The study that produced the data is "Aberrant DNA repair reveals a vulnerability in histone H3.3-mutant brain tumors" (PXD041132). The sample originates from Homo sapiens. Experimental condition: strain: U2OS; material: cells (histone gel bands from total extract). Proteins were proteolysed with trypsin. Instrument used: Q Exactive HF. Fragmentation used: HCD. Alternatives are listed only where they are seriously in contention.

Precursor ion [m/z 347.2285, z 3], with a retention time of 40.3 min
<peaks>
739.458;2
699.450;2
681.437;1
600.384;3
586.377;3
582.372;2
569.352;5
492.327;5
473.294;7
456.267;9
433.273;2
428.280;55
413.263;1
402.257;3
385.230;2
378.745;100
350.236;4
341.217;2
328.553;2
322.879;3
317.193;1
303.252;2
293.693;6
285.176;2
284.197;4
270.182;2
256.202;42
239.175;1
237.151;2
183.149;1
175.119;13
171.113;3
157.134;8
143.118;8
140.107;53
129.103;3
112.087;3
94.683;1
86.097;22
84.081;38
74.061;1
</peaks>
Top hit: K(prop)VGLIAARR (90%)
Chemical formula: C46H86N16O11
Calculated mass: 1038.6662 Da
Error: -2.4 ppm
Species: Homo sapiens
Order taken from the database: A7-R8
Matched peaks: imm. L/I 86.10, imm. R-17 112.09, a1 157.13, b3^2+ 171.11, y1 175.12, y4^2+ 237.15, a2 256.20, internal-VGL 270.18, b2 284.20, y5^2+ 293.69, b3 341.22, y6^2+ 350.24, y7^2+ 378.75, y3-17 385.23, y3 402.26, y8^2+ 428.28, y4-17 456.27, y4 473.29, y5-17 569.35, y5 586.38, y7-17 739.46